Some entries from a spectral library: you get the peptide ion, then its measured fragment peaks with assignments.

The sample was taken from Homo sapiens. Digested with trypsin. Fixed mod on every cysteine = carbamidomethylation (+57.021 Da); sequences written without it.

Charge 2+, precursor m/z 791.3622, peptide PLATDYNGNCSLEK
mass 282.179; int 25; id b3
mass 286.141; int 17
mass 306.130; int 14
mass 366.217; int 13
mass 383.234; int 16; id b4
mass 389.240; int 16; id y3
mass 394.145; int 15
mass 477.278; int 21
mass 480.236; int 15
mass 498.255; int 71; id b5
mass 500.264; int 30
mass 517.724; int 15
mass 530.736; int 14
mass 539.732; int 14
mass 543.237; int 24
mass 558.777; int 19
mass 565.223; int 21
mass 568.784; int 12
mass 610.235; int 15
mass 619.266; int 12; id y5-17
mass 629.276; int 14
mass 633.314; int 21
mass 635.331; int 14
mass 636.310; int 25; id y5
mass 637.307; int 55
mass 641.802; int 13
mass 645.836; int 12
mass 652.778; int 14
mass 660.385; int 12
mass 661.321; int 33; id b6
mass 664.115; int 14
mass 665.026; int 14
mass 677.798; int 12
mass 692.310; int 15
mass 709.364; int 15
mass 715.384; int 14
mass 730.357; int 17
mass 730.446; int 22
mass 735.342; int 13
mass 742.843; int 36; id y13^2
mass 746.940; int 13
mass 758.347; int 16; id b7-17
mass 775.352; int 19; id b7
mass 780.786; int 15
mass 782.363; int 18; id parent-18^2
mass 783.356; int 30
mass 793.411; int 12
mass 807.370; int 29; id y7
mass 808.360; int 22
mass 812.488; int 14
mass 921.411; int 53; id y8
mass 921.436; int 15
mass 922.404; int 60
mass 972.538; int 14
mass 1068.443; int 13
mass 1084.471; int 60; id y9
mass 1085.450; int 17
mass 1085.480; int 73; id y9+i
mass 1199.501; int 37; id y10
mass 1300.548; int 90; id y11
mass 1301.580; int 18
mass 1303.532; int 25
mass 1355.584; int 12
mass 1371.585; int 100; id y12
Probability correct: 99%